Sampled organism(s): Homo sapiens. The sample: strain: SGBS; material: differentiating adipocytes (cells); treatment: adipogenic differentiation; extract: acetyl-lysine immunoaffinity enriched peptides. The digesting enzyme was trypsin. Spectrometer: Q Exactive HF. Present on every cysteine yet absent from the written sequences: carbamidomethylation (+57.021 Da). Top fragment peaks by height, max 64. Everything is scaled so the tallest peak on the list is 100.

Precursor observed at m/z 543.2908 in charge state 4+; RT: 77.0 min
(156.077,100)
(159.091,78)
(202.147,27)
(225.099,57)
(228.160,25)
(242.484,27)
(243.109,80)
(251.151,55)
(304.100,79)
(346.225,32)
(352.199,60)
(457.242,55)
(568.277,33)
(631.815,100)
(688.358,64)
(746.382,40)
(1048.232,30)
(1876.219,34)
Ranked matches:
1) TLHTTASNWLHLIPQTLSH 90%
Formula: C98H152N28O28
Monoisotopic mass: 2169.1331 Da
Explained intensity: 70%
Backbone bonds with an ion: 6 of 18
Protein match: Cytoplasmic dynein 1 heavy chain 1 (DYNC1H1, Q14204)
Position in protein: 4379-4397
Protein's organism: Homo sapiens
Specificity: one end was not made by the enzyme
Order not shown by the fragments: T1-H3, T4-H11, I13-Q15, T16-L17
Fragment annotation:
- y1, 156.077
- Imm-W, 159.091
- y2-H2O, 225.099
- y2, 243.109
- internal-LH, 251.151
- b3, 352.199
- y4, 457.242
- y5-NH3, 568.277
- b11^2, 631.815
- b12^2, 688.358